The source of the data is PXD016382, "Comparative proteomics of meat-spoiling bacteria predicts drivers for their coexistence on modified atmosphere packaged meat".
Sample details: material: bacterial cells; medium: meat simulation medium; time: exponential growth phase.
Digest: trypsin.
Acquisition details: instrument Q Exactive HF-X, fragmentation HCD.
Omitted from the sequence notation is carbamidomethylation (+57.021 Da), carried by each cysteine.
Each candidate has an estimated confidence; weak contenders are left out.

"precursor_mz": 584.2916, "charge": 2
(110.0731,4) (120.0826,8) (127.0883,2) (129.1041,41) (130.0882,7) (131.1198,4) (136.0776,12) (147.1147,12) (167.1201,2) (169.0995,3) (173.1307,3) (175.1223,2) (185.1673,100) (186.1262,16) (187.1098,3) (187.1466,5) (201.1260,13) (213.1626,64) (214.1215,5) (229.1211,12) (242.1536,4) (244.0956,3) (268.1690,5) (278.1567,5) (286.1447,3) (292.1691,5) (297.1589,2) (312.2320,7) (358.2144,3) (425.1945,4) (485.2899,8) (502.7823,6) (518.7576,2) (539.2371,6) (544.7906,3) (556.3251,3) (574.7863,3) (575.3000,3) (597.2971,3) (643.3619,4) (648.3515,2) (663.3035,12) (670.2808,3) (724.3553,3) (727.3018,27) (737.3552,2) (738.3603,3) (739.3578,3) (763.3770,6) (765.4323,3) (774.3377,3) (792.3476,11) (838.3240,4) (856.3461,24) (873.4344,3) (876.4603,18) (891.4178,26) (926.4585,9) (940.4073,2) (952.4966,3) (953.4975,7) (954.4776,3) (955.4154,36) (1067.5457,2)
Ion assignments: 147.11: y1 +K, 278.16: y2 +M, 425.19: y3 +M[+15.9949], 539.24: y4 +N, 670.28: y5 +M, 727.30: y6 +G, 856.35: y7 +E, 955.42: y8 +V, 213.16: b2 +VI, 312.23: b3 +V, 129.10: y1-H2O, 130.09: y1-NH3, 663.30: y6-CH4SO, 792.35: y7-CH4SO, 891.42: y8-CH4SO, 185.17: a2, 201.13: VE-CO internal, 229.12: VE internal, 286.14: VEG internal
Sequence: VIVEGMNM[+15.9949]MK (0.95)
Chemical formula: C48H86N12O15S3
Precursor error: +16.2 ppm
Protein match: Large ribosomal subunit protein uL24 (rplX, A0AAW9K5I3)
Species: Carnobacterium maltaromaticum
Neutral mass: 1166.569 Da
Stretches of unproven order: V1-I2